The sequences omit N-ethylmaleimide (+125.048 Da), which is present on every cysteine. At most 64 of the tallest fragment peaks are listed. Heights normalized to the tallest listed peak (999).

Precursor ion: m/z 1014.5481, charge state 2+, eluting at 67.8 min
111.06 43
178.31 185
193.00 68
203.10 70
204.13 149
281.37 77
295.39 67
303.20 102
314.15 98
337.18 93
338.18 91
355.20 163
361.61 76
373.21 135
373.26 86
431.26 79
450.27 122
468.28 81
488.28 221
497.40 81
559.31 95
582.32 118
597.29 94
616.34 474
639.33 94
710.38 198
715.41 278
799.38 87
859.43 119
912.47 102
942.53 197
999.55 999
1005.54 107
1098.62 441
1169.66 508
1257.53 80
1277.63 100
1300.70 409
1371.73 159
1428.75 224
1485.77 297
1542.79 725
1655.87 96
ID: IGTTLGGGAMAVGGGIVGAGGAVGK - 0.50; else IGTTLGGGAMAVGGGLVGAGGAVGK - 0.50
Precursor neutral mass: 2027.082 Da
Fragment assignments (best match):
- y2, 204.13
- y3, 303.20
- y5, 431.26
- y6, 488.28
- y8, 616.34
- y9, 715.41
- y12, 942.53
- y13, 999.55
- y14, 1098.62
- y15, 1169.66
- y16, 1300.70
- y17, 1371.73
- y18, 1428.75
- y19, 1485.77
- y20, 1542.79
- y21, 1655.87
- b4, 373.21
- b10, 859.43
- b4-H2O, 355.20
- b5-H2O, 468.28
- b7-H2O, 582.32
- b9-H2O, 710.38
- parent-H2O++, 1005.54
- int(TT), 203.10

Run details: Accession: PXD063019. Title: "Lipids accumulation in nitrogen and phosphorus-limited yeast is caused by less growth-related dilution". Species listed for the study: Yarrowia lipolytica and Rhodotorula toruloides. Experimental condition: strain: IFO0880; material: cells; method: label-free data-dependent acquisition, Orbitrap Fusion Lumos. Enzyme: trypsin. The method of fragmentation was HCD.